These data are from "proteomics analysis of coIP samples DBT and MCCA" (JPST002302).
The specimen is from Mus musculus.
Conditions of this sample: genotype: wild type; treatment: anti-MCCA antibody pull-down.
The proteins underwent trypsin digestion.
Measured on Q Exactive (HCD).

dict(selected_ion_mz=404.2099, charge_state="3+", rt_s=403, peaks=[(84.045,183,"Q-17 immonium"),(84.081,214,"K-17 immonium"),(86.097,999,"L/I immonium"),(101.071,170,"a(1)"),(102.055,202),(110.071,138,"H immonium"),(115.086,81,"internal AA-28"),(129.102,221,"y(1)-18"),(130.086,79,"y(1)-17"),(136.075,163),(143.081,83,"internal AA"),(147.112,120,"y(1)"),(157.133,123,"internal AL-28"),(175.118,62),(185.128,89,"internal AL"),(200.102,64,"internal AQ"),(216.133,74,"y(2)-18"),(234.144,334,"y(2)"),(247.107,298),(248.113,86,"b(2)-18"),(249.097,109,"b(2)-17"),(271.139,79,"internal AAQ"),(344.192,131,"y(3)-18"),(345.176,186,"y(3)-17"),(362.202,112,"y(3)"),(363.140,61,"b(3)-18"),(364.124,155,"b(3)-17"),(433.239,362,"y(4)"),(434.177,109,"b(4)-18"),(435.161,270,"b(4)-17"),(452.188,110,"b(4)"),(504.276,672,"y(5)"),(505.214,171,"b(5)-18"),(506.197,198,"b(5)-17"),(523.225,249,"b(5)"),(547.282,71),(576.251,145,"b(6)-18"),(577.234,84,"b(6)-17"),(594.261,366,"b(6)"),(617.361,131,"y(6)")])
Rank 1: QHDAAALAAQSK - very strong, 99%
PTMs: none
Formula: C50H83N17O18
Precursor mass error: -1.9 ppm
Intensity explained: 89%
Backbone bonds with an ion: 8 of 11
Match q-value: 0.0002
Source protein: Actin-binding LIM protein 1 (Ablim1, E9Q9C1)
Location: 495-506
Measured neutral mass: 1209.608 Da